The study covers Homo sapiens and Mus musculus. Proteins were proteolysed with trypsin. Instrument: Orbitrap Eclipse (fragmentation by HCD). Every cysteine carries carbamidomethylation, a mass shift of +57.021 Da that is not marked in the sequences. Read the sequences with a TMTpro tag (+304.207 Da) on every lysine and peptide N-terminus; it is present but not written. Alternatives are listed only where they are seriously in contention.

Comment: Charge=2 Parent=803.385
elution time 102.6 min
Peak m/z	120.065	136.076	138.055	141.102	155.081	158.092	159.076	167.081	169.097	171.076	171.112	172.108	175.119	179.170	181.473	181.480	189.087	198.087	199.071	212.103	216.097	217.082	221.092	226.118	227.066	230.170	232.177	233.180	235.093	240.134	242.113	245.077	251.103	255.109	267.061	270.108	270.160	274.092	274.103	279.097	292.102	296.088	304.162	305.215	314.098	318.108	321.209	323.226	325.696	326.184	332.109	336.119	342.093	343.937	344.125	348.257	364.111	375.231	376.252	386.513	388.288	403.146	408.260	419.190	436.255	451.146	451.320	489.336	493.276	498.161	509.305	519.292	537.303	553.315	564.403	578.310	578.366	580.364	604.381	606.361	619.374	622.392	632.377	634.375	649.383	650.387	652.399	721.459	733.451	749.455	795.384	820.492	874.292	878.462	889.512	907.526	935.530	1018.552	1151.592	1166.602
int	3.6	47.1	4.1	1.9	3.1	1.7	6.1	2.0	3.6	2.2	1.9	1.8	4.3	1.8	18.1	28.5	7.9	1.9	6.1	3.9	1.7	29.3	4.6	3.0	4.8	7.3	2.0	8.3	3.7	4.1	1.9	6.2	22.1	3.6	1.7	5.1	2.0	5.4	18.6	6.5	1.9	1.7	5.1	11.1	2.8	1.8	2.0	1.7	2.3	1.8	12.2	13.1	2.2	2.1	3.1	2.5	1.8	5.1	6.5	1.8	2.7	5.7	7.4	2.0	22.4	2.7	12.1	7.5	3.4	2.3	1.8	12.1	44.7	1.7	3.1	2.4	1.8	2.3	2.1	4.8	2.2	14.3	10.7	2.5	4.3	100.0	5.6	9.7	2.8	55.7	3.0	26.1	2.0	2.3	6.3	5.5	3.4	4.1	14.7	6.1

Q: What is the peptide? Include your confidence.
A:
1. MTLVASEDYGDT (very high)

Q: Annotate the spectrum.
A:
y1: 120.065
Imm-Y: 136.076
int(AS): 159.076
int(VA): 171.112
y2-H2O: 217.082
int(YG): 221.092
int(ED-H2O): 227.066
y2: 235.093
int(ED): 245.077
int(DY-CO): 251.103
y3-H2O: 274.103
int(DY): 279.097
cleaved tag: 305.215
int(SED-H2O): 314.098
int(SED): 332.109
int(DYG): 336.119
int(ASED): 403.146
a1: 408.260
b1: 436.255
int(DYGD): 451.146
a2: 509.305
b2-H2O: 519.292
b2: 537.303
a3: 622.392
b3-H2O: 632.377
b3: 650.387
a4: 721.459
b4: 749.455
b5: 820.492
b6-H2O: 889.512
b6: 907.526
b7-H2O: 1018.552
b8: 1151.592